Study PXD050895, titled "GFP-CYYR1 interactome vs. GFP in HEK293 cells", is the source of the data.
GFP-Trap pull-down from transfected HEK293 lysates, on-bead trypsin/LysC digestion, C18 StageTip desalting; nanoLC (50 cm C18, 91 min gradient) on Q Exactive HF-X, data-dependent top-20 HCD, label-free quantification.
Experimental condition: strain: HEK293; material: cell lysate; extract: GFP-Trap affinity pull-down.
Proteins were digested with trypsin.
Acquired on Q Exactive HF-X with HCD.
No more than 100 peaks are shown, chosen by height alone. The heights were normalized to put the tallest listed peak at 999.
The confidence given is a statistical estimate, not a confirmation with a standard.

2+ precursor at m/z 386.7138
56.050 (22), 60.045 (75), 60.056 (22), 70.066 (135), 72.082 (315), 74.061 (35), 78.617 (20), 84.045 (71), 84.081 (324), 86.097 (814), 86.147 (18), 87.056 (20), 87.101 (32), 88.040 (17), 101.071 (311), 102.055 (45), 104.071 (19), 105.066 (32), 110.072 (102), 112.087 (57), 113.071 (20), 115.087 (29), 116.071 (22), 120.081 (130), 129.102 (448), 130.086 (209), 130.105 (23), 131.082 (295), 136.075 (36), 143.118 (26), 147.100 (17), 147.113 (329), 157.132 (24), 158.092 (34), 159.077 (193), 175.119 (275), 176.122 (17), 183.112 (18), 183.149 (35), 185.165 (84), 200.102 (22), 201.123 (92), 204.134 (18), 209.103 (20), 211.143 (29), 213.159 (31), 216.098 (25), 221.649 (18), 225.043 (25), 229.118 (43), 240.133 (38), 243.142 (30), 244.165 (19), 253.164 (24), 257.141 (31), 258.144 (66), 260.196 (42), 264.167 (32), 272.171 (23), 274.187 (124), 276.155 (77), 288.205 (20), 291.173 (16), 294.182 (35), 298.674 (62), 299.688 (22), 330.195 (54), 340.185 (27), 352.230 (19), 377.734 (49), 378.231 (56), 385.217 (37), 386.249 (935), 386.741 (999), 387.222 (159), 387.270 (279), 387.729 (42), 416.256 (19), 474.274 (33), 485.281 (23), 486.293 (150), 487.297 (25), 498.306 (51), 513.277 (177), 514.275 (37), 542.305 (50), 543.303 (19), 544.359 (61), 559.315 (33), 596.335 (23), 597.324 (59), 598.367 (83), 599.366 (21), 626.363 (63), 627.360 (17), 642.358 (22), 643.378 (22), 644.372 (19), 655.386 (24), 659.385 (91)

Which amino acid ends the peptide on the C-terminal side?
Lysine, symbol K.

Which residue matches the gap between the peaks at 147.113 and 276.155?
The gap comes to 129.042. The residue that fits is glutamate (E), residue mass 129.043.

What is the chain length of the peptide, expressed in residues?
7 residues long.

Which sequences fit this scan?
1) SAQPIEK (95%)

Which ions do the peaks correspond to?
147.113 y1, 276.155 y2, 486.293 y4, 159.077 b2, 129.102 y1-H2O, 130.086 y1-NH3, 258.144 y2-H2O, 596.335 y5-H2O, 597.324 y5-NH3, 298.674 y5-H2O^2, 60.045 a1, 131.082 a2, 340.185 internal PIE, 70.066 Imm-P, 84.045 Imm-E-H2O, 84.081 Imm-K-NH3, 86.097 Imm-L/I, 101.071 Imm-Q, 102.055 Imm-E, 87.101 Imm-L/I+i, 130.105 y1-H2O+i, 487.297 y4+i

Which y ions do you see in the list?
y1, y2 and y4.

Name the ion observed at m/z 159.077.
The peak at m/z 159.077 comes from b2, that is, the first 2 residues (SA), charge 1+.

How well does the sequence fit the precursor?
The computed m/z is 386.7136; the error is therefore +0.5 ppm.